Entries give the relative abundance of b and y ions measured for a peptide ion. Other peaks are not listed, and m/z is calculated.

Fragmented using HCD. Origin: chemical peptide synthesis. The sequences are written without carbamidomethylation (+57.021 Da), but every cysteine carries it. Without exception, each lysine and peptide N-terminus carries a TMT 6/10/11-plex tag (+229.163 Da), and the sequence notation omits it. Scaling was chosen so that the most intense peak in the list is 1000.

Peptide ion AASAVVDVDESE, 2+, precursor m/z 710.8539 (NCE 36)
• 148.06:180 <y(1)>
• 235.09:370 <y(2)>
• 301.21:70 <b(1)>
• 364.14:10 <y(3)>
• 372.24:70 <b(2)>
• 459.28:110 <b(3)>
• 479.16:10 <y(4)>
• 530.31:650 <b(4)>
• 629.38:1000 <b(5)>
• 728.45:340 <b(6)>
• 843.48:810 <b(7)>
• 942.55:100 <b(8)>
• 1057.57:130 <b(9)>
• 1186.62:30 <b(10)>

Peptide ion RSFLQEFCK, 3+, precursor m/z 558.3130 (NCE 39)
• 193.64:90 <b(1)++>
• 237.16:140 <b(2)++>
• 268.66:130 <y(2)++>
• 310.69:140 <b(3)++>
• 342.19:70 <y(3)++>
• 367.23:150 <b(4)++>
• 376.28:670 <y(1)>
• 386.27:70 <b(1)>
• 431.26:570 <b(5)++>
• 495.78:640 <b(6)++>
• 536.31:1000 <y(2)>
• 569.32:150 <b(7)++>
• 620.37:70 <b(3)>
• 649.33:60 <b(8)++>
• 683.37:520 <y(3)>
• 733.46:120 <b(4)>
• 812.42:230 <y(4)>
• 861.51:80 <b(5)>
• 940.48:50 <y(5)>
• 990.56:100 <b(6)>
• 1053.56:10 <y(6)>
• 1137.63:20 <b(7)>
• 1200.63:10 <y(7)>

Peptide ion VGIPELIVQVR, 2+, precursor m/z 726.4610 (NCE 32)
• 175.12:240 <y(1)>
• 274.19:30 <y(2)>
• 329.24:360 <b(1)>
• 386.26:350 <b(2)>
• 402.25:30 <y(3)>
• 499.34:900 <b(3)>
• 501.31:40 <y(4)>
• 614.40:30 <y(5)>
• 725.44:180 <b(5)>
• 838.52:210 <b(6)>
• 856.53:30 <y(7)>
• 951.61:160 <b(7)>
• 953.58:1000 <y(8)>
• 1050.68:100 <b(8)>
• 1066.66:50 <y(9)>
• 1123.68:410 <y(10)>
• 1178.73:60 <b(9)>
• 1277.80:60 <b(10)>

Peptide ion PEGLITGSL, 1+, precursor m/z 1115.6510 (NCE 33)
• 327.22:10 <b(1)>
• 456.27:440 <b(2)>
• 513.29:370 <b(3)>
• 626.37:1000 <b(4)>
• 739.46:750 <b(5)>
• 840.50:310 <b(6)>
• 897.52:150 <b(7)>
• 984.56:150 <b(8)>

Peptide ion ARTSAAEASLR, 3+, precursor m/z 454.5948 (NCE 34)
• 175.12:636 <y(1)>
• 229.16:136 <b(2)++>
• 279.68:45 <b(3)++>
• 323.20:45 <b(4)++>
• 358.72:91 <b(5)++>
• 375.24:136 <y(3)>
• 394.23:45 <b(6)++>
• 446.27:500 <y(4)>
• 458.76:500 <b(7)++>
• 494.27:409 <b(8)++>
• 537.79:1000 <b(9)++>
• 575.31:318 <y(5)>
• 594.33:227 <b(10)++>
• 646.35:273 <y(6)>
• 717.39:91 <y(7)>
• 804.42:45 <y(8)>
• 905.47:45 <y(9)>
• 1074.57:45 <b(9)>

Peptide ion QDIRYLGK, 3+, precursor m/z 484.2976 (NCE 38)
• 358.23:80 <b(1)>
• 371.72:50 <b(4)++>
• 376.28:30 <y(1)>
• 433.30:190 <y(2)>
• 473.26:650 <b(2)>
• 489.82:1000 <y(6)++>
• 546.38:80 <y(3)>
• 586.34:20 <b(3)>
• 709.44:90 <y(4)>

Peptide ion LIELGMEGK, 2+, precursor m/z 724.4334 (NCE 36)
• 343.25:1000 <b(1)>
• 376.28:250 <y(1)>
• 433.30:640 <y(2)>
• 456.34:590 <b(2)>
• 562.34:270 <y(3)>
• 585.38:960 <b(3)>
• 693.38:240 <y(4)>
• 698.46:440 <b(4)>
• 750.40:850 <y(5)>
• 755.49:260 <b(5)>
• 863.49:610 <y(6)>
• 886.53:160 <b(6)>
• 992.53:600 <y(7)>
• 1015.57:300 <b(7)>
• 1072.59:80 <b(8)>
• 1105.61:600 <y(8)>

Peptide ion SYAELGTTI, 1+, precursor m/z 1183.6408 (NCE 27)
• 317.20:110 <b(1)>
• 480.27:240 <b(2)>
• 504.30:20 <y(5)>
• 551.30:320 <b(3)>
• 680.35:1000 <b(4)>
• 793.43:920 <b(5)>
• 850.45:470 <b(6)>
• 867.45:10 <y(8)>
• 951.50:660 <b(7)>
• 1052.55:420 <b(8)>

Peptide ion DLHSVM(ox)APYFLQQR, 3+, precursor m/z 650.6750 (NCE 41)
• 175.12:320 <y(1)>
• 298.17:910 <b(3)++>
• 303.18:80 <y(2)>
• 341.69:970 <b(4)++>
• 345.20:650 <b(1)>
• 346.20:70 <y(5)++>
• 391.22:130 <b(5)++>
• 431.24:100 <y(3)>
• 458.28:1000 <b(2)>
• 464.74:230 <b(6)++>
• 500.26:60 <b(7)++>
• 544.32:170 <y(4)>
• 595.34:330 <b(3)>
• 682.37:220 <b(4)>
• 691.39:290 <y(5)>
• 781.44:70 <b(5)>
• 854.45:230 <y(6)>
• 928.48:20 <b(6)>
• 951.50:530 <y(7)>
• 1022.54:170 <y(8)>

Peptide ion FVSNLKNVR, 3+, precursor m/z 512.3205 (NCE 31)
• 175.12:910 <y(1)>
• 274.19:70 <y(2)>
• 373.25:30 <y(4)++>
• 377.24:210 <b(1)>
• 388.23:50 <y(3)>
• 429.79:70 <y(5)++>
• 476.31:190 <b(2)>
• 486.81:50 <y(6)++>
• 530.33:190 <y(7)++>
• 563.34:110 <b(3)>
• 574.37:660 <b(6)++>
• 579.86:370 <y(8)++>
• 631.39:1000 <b(7)++>
• 677.38:320 <b(4)>
• 680.92:910 <b(8)++>
• 745.49:20 <y(4)>
• 790.47:40 <b(5)>
• 1059.65:30 <y(7)>
• 1158.72:20 <y(8)>

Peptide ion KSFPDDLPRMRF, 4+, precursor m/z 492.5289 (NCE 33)
• 166.09:30 <y(1)>
• 294.22:30 <b(1)++>
• 353.69:30 <y(5)++>
• 410.24:850 <y(6)++>
• 411.27:110 <b(3)++>
• 453.23:20 <y(3)>
• 467.75:350 <y(7)++>
• 505.63:10 <b(9)+++>
• 517.31:490 <b(5)++>
• 573.79:40 <y(9)++>
• 574.82:1000 <b(6)++>
• 631.36:30 <b(7)++>
• 647.32:10 <y(10)++>
• 690.84:20 <y(11)++>